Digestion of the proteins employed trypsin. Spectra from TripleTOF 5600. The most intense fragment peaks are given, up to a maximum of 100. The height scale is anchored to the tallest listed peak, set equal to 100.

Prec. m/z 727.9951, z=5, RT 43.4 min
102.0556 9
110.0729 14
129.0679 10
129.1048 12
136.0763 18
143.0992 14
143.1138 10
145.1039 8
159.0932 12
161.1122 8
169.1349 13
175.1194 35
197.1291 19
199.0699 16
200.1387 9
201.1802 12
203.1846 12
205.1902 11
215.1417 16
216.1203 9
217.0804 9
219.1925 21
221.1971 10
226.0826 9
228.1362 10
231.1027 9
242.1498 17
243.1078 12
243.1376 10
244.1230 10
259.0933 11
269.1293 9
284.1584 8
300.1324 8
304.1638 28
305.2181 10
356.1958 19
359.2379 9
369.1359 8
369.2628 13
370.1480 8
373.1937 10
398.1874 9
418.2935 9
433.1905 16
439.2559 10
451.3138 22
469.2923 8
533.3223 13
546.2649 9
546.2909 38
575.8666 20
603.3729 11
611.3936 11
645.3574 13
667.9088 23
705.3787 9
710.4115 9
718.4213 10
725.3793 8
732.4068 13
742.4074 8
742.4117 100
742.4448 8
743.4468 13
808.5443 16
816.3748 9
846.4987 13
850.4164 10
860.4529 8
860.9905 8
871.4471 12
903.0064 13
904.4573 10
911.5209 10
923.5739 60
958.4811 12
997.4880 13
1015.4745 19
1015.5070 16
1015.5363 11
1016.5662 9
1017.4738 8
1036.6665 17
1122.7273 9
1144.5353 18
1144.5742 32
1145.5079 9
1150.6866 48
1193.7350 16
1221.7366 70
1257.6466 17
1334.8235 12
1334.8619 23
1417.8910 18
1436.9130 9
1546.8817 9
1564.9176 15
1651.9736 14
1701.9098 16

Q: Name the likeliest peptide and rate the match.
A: [+304.2054]-K[+304.2054]ADLNAITESSTALQNLIEGSEPVLEER
P(correct): 0.99

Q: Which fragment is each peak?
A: 175.1194 -> y1, 304.1638 -> y2, 546.2909 -> y4, 645.3574 -> y5, 742.4074 -> y6, 871.4471 -> y7, 958.4811 -> y8, 1015.5070 -> y9, 1144.5353 -> y10, 1257.6466 -> y11, 369.2628 -> b1^2, 808.5443 -> b2, 923.5739 -> b3, 1036.6665 -> b4, 1150.6866 -> b5, 575.8666 -> b5^2, 1221.7366 -> b6, 1334.8235 -> b7, 667.9088 -> b7^2, 1564.9176 -> b9, 1651.9736 -> b10, 725.3793 -> y6-NH3, 997.4880 -> y9-H2O, 1546.8817 -> b9-H2O, 860.9905 -> b11-H2O^2, 911.5209 -> b12-H2O^2, 356.1958 -> internal-LQN, 439.2559 -> internal-EPVL, 102.0556 -> Imm-E